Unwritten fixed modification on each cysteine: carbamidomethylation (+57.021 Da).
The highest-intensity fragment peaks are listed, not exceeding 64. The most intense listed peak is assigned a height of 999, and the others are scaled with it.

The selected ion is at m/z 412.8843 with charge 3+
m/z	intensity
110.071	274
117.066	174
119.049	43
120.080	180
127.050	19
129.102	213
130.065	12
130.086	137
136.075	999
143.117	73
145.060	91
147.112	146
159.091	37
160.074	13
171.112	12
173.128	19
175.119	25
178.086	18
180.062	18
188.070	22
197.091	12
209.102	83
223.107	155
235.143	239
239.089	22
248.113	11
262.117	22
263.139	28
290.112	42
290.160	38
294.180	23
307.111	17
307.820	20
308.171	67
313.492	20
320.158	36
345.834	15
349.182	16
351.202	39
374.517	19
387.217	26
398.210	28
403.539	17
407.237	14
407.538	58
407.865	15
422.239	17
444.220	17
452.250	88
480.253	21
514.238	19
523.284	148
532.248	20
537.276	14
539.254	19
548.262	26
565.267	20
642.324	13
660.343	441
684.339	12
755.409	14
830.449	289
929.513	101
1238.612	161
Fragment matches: y1 +K 147.112, y2 +F 294.180, y3 +G 351.202, y4 +T 452.250, y5 +A 523.284, y6 +H 660.343, y7++ +I 387.217, y8 +G 830.449, y9 +V 929.513, b2 +GS 145.060, y1-H2O 129.102, y1-NH3 130.086, b2-H2O 127.050, b3-H2O 290.112, a2 117.066, int GI-CO 143.117, int GI 171.112, int HA 209.102, int YV-CO 235.143, int YV 263.139, int GIH 308.171, int YVG 320.158, int VGIH 407.237, immonium H 110.071, immonium F 120.080, immonium Y 136.075
Leading candidate: GSYVGIHATGFK
P(correct): 99%
Modified residues: none; Calculated mass: 1235.6299 Da; Mass error: +1.0 ppm; Bond coverage: 10 of 11; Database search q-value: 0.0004; Order not shown by the fragments: G1-S2

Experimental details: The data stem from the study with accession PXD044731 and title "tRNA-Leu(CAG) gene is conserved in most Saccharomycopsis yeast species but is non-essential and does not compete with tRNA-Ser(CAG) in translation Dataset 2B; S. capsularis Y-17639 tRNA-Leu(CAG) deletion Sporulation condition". Sampled organism(s): Saccharomycopsis capsularis. Sample conditions: strain: NRRL Y-17639; genotype: tRNA-Leu(CAG) deletion; material: cells; treatment: sporulation condition; medium: YM agar; time: 24 days at 25 °C. Digestion: trypsin. Instrument | Q Exactive. Multiply charged fragments may be listed at their singly charged m/z, since the data were charge-deconvoluted.